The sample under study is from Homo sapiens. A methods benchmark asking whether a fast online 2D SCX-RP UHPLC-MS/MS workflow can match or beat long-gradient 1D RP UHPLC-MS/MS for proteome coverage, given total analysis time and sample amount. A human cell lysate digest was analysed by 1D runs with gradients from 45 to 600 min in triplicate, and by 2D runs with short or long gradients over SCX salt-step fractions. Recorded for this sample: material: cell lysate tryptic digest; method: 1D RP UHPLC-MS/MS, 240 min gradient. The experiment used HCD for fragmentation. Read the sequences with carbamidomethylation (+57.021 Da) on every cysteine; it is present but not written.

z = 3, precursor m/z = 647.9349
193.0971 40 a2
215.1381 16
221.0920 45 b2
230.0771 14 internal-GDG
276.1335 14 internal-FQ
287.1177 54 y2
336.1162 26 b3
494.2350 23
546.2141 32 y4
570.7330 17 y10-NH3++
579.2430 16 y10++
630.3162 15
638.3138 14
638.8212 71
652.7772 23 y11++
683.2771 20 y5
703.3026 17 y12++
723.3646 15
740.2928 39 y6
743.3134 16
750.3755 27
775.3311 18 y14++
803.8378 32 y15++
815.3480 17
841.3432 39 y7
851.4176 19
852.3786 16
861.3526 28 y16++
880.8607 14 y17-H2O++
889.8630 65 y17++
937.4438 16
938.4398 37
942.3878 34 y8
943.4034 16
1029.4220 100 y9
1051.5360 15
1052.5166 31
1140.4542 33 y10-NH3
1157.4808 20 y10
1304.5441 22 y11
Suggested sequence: YGDGGSTFQSTTGHCVHM
How sure: firm
Modifications: only the fixed ones; Formula: C80H116N24O29S2; Monoisotopic mass: 1940.7781 Da; Mass error: +2.4 ppm; Explained intensity: 68%